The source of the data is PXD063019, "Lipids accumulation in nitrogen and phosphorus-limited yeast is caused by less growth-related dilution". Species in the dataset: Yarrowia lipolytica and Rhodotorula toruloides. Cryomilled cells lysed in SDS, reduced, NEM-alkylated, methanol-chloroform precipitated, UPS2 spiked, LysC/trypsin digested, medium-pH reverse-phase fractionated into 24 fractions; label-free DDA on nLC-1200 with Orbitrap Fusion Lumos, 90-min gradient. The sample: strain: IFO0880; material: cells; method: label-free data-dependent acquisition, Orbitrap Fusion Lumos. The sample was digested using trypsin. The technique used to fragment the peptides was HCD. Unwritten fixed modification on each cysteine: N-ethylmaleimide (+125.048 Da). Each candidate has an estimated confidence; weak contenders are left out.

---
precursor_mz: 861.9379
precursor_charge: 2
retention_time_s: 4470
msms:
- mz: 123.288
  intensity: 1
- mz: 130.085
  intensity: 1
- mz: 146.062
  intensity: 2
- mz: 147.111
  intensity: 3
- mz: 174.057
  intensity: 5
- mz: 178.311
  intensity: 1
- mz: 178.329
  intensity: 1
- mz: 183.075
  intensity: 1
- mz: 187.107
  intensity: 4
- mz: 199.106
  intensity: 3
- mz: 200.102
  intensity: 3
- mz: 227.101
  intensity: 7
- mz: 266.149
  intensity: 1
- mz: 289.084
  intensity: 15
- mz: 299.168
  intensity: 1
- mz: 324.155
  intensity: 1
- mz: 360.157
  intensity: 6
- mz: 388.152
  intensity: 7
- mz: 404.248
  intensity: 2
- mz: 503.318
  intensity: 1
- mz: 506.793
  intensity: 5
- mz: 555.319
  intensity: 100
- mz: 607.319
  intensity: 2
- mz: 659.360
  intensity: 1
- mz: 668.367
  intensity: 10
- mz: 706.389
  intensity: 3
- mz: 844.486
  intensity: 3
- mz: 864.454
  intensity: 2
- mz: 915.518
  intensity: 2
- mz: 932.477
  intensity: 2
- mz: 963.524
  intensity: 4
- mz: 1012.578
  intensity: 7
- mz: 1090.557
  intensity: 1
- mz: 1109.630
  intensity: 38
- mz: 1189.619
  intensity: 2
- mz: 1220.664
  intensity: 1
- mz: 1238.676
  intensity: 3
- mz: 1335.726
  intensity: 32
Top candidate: [+42.0106]-MDVPEPPAGANVVSAVK
Match confidence: 99%
Modifications: acetylation on the N-terminus; Monoisotopic mass: 1721.8658 Da; Precursor error: -2.7 ppm; Bonds covered: 11 of 16; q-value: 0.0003; Organism: Rhodotorula toruloides; Residues whose order the peaks leave open: G9-V12, S14-V16
What each peak is:
mz,ion
130.085,y1-17
146.062,a1
147.111,y1
174.057,b1
187.107,internal VS
199.106,internal PE-28
200.102,internal AGA
227.101,internal PE
266.149,internal PPA
289.084,b2
324.155,internal PEP
360.157,a3
388.152,b3
404.248,y4
503.318,y5
506.793,y11^2
555.319,y12^2
659.360,y14-18^2
668.367,y14^2
844.486,y9
915.518,y10
1012.578,y11
1109.630,y12
1220.664,y13-18
1238.676,y13
1335.726,y14